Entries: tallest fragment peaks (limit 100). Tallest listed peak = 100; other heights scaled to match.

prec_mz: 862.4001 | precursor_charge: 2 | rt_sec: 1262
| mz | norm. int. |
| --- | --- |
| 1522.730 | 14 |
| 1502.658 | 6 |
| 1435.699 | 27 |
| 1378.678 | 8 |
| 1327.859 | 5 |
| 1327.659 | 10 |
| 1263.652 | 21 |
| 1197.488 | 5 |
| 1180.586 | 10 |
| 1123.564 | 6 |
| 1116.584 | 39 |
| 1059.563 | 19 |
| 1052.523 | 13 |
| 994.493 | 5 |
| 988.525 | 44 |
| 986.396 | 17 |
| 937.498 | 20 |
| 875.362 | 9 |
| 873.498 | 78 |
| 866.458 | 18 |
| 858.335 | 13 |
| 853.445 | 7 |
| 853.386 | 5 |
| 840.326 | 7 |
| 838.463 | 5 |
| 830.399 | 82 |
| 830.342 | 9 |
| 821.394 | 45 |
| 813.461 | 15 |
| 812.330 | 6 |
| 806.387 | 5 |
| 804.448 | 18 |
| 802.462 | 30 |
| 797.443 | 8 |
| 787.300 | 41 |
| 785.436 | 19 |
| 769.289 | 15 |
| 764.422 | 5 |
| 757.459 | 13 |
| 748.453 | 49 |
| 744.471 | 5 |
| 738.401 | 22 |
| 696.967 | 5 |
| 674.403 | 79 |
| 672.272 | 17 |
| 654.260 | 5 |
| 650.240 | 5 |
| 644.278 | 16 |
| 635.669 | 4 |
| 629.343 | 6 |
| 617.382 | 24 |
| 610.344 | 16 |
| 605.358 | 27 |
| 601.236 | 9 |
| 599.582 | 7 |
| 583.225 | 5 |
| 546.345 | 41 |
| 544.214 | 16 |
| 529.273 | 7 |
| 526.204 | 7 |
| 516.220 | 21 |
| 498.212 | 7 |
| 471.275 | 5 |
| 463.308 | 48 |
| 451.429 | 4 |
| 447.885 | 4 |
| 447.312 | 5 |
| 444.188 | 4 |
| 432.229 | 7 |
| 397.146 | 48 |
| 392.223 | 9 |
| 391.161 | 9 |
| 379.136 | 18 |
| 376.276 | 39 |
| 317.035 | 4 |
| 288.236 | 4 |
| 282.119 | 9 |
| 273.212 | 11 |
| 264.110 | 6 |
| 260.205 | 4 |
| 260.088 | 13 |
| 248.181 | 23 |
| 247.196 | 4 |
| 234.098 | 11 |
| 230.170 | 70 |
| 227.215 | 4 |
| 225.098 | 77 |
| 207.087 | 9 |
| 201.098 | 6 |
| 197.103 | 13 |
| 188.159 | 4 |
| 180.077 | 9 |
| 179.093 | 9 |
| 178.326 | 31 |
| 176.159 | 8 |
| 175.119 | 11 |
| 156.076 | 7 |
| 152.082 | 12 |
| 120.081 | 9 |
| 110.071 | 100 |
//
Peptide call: HSGDFGADAQGAM(ox)SK(tmt), probability 0.99
Calculated mass: 1722.7834 Da; Mass error: +1.3 ppm; Intensity explained: 72%; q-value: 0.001; Neutral mass: 1722.786 Da; Order not shown by the fragments: H1-S2, G11-A12
Marked peaks:
H immonium 110.071
F immonium 120.081
a2 197.103
b2-H2O 207.087
b2 225.098
cleaved tag 230.170
internal SGD 260.088
b3-H2O 264.110
b3 282.119
y1 376.276
b4-H2O 379.136
internal DFGA 391.161
b4 397.146
y2 463.308
a5 516.220
b5-H2O 526.204
b5 544.214
y3-CH4SO 546.345
b6-H2O 583.225
b6 601.236
y3 610.344
y4-CH4SO 617.382
a7 644.278
b7-H2O 654.260
b7 672.272
y5-CH4SO 674.403
y5 738.401
b8-H2O 769.289
b8 787.300
y6-CH4SO 802.462
a9 830.342
precursor-CH4SO++ 830.399
b9-H2O 840.326
precursor-H2O++ 853.386
b9 858.335
y6 866.458
y7-CH4SO 873.498
y7 937.498
b10 986.396
y8-CH4SO 988.525
y8 1052.523
y9-CH4SO 1059.563
y10-CH4SO 1116.584
y9 1123.564
y10 1180.586
b13-CH4SO 1197.488
y11-CH4SO 1263.652
y11 1327.659
y12-CH4SO 1378.678
y13-CH4SO 1435.699
y14-CH4SO 1522.730

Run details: Sample: Mus musculus. Experimental condition: strain: C57BL/6J; material: quadriceps muscle; extract: TiO2 phosphopeptide enrichment (acetyl-lysine flow-through); sex: male; mixed groups: young, aged, aged + Corylin, pooled reference. Digestion of the proteins employed trypsin. Which instrument? Orbitrap Fusion Lumos.